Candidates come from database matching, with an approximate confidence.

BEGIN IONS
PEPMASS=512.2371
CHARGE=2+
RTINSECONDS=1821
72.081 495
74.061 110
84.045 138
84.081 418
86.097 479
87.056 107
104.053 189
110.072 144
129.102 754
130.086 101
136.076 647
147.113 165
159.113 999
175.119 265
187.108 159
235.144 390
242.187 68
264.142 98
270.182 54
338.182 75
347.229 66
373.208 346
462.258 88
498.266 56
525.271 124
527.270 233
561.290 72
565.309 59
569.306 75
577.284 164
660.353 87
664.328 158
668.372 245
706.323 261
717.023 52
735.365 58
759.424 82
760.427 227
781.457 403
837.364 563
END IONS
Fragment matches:
* 147.113 = y1 +K
* 347.229 = y3 +SL
* 462.258 = y4 +D
* 577.284 = y5 +D
* 706.323 = y6 +E
* 837.364 = y7 +M
* 187.108 = b2 +SV
* 129.102 = y1-H2O
* 130.086 = y1-NH3
* 159.113 = a2
* 72.081 = immonium V
* 84.045 = immonium E-H2O
* 84.081 = immonium K-NH3
* 86.097 = immonium L/I
* 104.053 = immonium M
Leading candidate: SVMEDDSLK, 99%
Formula: C41H70N10O18S | Precursor error: +0.6 ppm | Matched intensity: 54% | Cleavages seen: 6 of 8 | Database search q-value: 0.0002 | Precursor neutral mass: 1022.460 Da | Stretches of unproven order: S1-V2, S7-L8
Probable co-eluting peptide: IKIVAPPER (2+, m/z 511.82): y1 175.119, b2 242.187, y4 498.266, y5 569.306, y6 668.372, y7 781.457

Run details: Derived from Schistosoma mansoni. Sample details: material: esophageal fragment; time: adult, 45 days after mouse infection. Enzymatic digestion was performed using trypsin.